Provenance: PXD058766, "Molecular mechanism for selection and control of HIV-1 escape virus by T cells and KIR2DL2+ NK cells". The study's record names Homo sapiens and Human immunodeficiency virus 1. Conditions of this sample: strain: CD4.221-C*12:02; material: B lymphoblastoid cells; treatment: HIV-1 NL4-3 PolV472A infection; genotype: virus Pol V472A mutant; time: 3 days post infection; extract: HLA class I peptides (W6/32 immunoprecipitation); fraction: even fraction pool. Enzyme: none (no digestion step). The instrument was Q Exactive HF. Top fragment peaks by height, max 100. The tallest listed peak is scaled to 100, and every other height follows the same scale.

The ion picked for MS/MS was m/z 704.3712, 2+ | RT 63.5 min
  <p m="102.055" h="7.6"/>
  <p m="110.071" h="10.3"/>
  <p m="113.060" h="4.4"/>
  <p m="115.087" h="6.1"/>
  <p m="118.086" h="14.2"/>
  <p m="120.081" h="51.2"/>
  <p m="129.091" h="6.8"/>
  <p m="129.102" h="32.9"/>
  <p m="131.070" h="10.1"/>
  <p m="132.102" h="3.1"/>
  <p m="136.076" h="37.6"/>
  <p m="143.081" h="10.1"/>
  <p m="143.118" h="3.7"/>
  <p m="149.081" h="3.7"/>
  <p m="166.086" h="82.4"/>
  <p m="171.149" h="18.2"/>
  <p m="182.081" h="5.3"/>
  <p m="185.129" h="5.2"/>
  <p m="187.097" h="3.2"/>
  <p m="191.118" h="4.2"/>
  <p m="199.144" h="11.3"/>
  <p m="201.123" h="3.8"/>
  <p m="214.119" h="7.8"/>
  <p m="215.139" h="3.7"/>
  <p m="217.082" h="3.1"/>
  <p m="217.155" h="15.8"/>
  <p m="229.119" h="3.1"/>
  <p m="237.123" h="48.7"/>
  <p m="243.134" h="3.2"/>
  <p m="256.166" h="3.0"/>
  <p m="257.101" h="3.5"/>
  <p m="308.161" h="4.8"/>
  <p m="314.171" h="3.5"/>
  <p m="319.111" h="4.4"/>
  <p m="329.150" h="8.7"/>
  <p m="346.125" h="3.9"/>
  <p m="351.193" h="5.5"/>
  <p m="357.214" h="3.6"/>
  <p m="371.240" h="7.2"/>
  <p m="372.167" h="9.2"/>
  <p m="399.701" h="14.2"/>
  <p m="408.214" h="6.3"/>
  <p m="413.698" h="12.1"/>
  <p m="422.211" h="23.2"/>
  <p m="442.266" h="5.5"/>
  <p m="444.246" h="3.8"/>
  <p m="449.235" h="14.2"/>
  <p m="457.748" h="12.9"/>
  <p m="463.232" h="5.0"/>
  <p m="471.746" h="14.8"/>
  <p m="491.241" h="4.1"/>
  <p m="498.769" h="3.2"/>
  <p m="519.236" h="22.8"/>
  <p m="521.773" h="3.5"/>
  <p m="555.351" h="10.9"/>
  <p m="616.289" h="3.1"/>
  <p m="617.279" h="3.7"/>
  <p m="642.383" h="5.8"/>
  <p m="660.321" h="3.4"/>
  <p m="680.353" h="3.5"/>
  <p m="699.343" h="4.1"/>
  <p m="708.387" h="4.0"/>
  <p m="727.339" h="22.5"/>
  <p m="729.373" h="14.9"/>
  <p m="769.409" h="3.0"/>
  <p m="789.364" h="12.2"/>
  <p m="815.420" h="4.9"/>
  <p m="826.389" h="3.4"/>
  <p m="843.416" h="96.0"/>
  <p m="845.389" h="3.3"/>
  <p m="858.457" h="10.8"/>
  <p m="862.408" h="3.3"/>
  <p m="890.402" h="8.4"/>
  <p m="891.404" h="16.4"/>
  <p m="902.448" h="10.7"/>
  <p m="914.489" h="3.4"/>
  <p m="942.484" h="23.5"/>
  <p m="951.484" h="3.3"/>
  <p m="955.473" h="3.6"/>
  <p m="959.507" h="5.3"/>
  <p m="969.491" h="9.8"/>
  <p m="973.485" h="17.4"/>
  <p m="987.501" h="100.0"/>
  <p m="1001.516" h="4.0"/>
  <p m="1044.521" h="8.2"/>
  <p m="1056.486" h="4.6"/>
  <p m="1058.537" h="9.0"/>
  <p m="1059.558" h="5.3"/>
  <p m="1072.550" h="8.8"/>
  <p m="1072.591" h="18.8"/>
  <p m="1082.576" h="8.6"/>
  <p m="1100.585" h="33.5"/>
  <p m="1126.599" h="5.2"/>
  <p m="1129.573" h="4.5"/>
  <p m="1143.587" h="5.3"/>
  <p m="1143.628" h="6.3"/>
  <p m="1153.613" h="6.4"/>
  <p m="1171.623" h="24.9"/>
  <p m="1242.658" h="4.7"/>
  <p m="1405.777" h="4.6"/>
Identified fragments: y(1)+ +F at 166.09; y(2)+ +A at 237.12; y(3)+ +A at 308.16; b(2)+ +VV at 199.14; b(4)+ +KD at 442.27; b(5)+ +L at 555.35; b(6)+ +S at 642.38; b(8)+ +SE at 858.46; b(9)+ +E at 987.50; b(10)+ +L at 1100.59; b(11)+ +A at 1171.62; b(12)+ +A at 1242.66; b(9)-H2O+ at 969.49; b(10)-H2O+ at 1082.58; b(11)-H2O+ at 1153.61; a(2)+ at 171.15; a(9)+ at 959.51; a(10)+ at 1072.59; a(11)+ at 1143.63; LAA internal at 256.17; ELA internal at 314.17; SEE internal at 346.13; KDL internal at 357.21; KDLS internal at 444.25; imm. E at 102.06; imm. F at 120.08
Candidates, best first:
* VVKDLSSEELAAF (confident)
Modifications: none; Molecular formula: C63H102N14O22; Calculated mass: 1406.7293 Da; Precursor error: -1.0 ppm; Explained intensity: 41%; Bond coverage: 9 of 12; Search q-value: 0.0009; Neutral mass: 1406.728 Da